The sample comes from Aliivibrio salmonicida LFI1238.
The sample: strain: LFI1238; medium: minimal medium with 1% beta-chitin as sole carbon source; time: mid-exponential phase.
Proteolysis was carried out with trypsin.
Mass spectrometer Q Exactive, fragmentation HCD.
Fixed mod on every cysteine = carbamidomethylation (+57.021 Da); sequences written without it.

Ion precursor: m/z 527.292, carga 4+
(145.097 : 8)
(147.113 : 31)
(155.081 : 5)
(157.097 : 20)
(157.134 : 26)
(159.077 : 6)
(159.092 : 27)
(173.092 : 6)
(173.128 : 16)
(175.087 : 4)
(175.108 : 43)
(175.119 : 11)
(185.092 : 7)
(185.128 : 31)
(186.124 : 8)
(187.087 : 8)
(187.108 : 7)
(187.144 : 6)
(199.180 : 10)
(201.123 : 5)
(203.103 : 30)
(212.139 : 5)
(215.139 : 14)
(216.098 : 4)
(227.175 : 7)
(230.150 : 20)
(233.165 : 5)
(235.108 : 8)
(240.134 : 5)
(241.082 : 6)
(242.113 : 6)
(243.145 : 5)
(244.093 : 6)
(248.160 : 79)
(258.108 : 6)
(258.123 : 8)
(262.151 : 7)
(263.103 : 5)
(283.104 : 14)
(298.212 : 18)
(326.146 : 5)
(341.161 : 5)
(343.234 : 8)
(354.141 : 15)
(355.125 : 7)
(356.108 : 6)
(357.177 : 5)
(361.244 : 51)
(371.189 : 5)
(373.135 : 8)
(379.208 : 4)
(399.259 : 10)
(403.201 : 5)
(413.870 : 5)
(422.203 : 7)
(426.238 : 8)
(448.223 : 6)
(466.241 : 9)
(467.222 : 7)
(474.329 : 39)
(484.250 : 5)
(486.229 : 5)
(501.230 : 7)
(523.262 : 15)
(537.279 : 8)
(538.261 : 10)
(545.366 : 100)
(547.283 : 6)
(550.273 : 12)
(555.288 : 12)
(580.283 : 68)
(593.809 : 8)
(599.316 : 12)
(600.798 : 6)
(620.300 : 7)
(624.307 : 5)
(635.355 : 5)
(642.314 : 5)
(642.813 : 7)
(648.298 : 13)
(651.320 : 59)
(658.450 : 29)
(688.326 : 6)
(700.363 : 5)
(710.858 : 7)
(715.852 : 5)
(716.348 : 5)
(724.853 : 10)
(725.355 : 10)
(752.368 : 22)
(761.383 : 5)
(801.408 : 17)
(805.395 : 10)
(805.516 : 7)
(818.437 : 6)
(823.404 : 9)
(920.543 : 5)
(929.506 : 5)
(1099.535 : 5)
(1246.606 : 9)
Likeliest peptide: TTGGKNELKQEDFLALLTK [firm]
Mods: none
Monoisotopic mass: 2105.1368 Da
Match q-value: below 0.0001
Protein: Basal-body rod modification protein FlgD (flgD, B6EJG6)
Taxon: Aliivibrio salmonicida
Neutral mass: 2105.139 Da
Order not fixed by the main ion series: G3-E7, Q10-E11
Assigned peaks:
| m/z | ion |
|---|---|
| 147.113 | y1 |
| 248.160 | y2 |
| 361.244 | y3 |
| 474.329 | y4 |
| 545.366 | y5 |
| 658.450 | y6 |
| 805.516 | y7 |
| 920.543 | y8 |
| 635.355 | y17(3+) |
| 203.103 | b2 |
| 688.326 | b7 |
| 801.408 | b8 |
| 929.506 | b9 |
| 593.809 | b11(2+) |
| 651.320 | b12(2+) |
| 724.853 | b13(2+) |
| 230.150 | y2-18 |
| 343.234 | y3-18 |
| 185.092 | b2-18 |
| 242.113 | b3-18 |
| 642.314 | b12-18(2+) |
| 642.813 | b12-17(2+) |
| 715.852 | b13-18(2+) |
| 175.108 | a2 |
| 157.134 | LA-28 internal |
| 159.077 | TG internal |
| 185.128 | LA internal |
| 186.124 | GK internal |
| 187.144 | LT-28 internal |
| 199.180 | LL-28 internal |
| 215.139 | LT internal |
| 216.098 | TGG internal |
| 227.175 | LL internal |
| 235.108 | DF-28 internal |
| 243.145 | KN internal |
| 244.093 | NE internal |
| 258.108 | QE internal |
| 263.103 | DF internal |
| 298.212 | LAL internal |
| 355.125 | QED-18 internal |
| 357.177 | NEL internal |
| 373.135 | QED internal |
| 399.259 | ALLT internal |
| 501.230 | KQED internal |
| 716.348 | b13-18(2+) M+1 |
| 725.355 | b13(2+) M+1 |